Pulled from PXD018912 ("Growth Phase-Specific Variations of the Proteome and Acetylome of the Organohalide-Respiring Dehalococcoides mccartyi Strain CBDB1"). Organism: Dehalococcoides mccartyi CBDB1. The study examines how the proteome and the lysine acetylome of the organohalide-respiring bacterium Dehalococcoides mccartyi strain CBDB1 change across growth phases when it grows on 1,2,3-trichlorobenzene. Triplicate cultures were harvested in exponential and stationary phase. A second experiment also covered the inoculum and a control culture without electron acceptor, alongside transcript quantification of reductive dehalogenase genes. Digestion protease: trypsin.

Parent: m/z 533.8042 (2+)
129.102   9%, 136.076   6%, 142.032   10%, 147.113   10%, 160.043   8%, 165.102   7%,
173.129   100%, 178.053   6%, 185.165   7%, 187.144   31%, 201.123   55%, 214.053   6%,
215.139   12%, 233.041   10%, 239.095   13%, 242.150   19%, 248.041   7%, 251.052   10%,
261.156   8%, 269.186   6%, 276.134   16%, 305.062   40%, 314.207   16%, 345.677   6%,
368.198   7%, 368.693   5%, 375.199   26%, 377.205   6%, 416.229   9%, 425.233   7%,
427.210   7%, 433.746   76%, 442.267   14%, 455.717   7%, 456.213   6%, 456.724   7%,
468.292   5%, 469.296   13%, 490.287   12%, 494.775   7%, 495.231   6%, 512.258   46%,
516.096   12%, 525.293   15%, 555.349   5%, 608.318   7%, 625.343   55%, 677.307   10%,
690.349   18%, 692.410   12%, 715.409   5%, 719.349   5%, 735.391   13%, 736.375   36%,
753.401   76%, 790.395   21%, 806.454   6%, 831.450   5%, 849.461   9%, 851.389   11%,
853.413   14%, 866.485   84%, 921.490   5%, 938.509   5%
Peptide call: SLIQLHNNK
Conf.: high
Formula: C46H79N15O14; Precursor error: +0.7 ppm; Share of listed intensity explained: 64%; Order not shown by the fragments: none
Annotation:
- y1, 147.113
- y2, 261.156
- y3, 375.199
- y4, 512.258
- y5, 625.343
- y6, 753.401
- y6 2+, 377.205
- y7, 866.485
- y7 2+, 433.746
- y8 2+, 490.287
- b2, 201.123
- b3, 314.207
- b4, 442.267
- b5, 555.349
- b6, 692.410
- b7, 806.454
- y1-H2O, 129.102
- y4-NH3, 495.231
- y5-NH3, 608.318
- y6-NH3, 736.375
- y6-NH3 2+, 368.693
- y7-NH3, 849.461
- a2, 173.129
- parent-NH3 2+, 525.293
- IQ internal, 242.150